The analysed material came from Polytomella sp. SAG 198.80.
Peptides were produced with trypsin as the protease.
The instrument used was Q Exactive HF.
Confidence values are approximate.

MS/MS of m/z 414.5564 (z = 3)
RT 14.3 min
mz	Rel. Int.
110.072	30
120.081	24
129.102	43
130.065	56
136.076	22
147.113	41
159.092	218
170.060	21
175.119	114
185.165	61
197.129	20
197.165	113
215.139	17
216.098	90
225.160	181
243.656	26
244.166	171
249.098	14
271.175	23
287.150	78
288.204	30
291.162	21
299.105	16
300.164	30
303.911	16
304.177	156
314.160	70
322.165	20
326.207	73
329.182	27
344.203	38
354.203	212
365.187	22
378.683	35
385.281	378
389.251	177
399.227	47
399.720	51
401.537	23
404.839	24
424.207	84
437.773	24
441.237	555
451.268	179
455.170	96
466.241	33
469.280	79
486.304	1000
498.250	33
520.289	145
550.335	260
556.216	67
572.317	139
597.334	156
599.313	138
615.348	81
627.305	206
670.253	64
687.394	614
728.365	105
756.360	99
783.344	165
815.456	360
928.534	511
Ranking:
- FRHWEPTIR (confident)
Mass error: +0.7 ppm | Share of listed intensity explained: 40% | Neutral mass: 1240.647 Da | Stretches of unproven order: F1-R2
Assigned peaks:
Imm-H 110.072
Imm-F 120.081
Imm-W 159.092
y1+ 175.119
TI-H2O internal 197.129
TI internal 215.139
y4++ 243.656
y2-NH3+ 271.175
b2-NH3+ 287.150
y2+ 288.204
b2+ 304.177
b4++ 314.160
b5++ 378.683
y3+ 389.251
b3-NH3+ 424.207
b3+ 441.237
y4-NH3+ 469.280
y4+ 486.304
y5-H2O+ 597.334
y5+ 615.348
a5+ 728.365
b5+ 756.360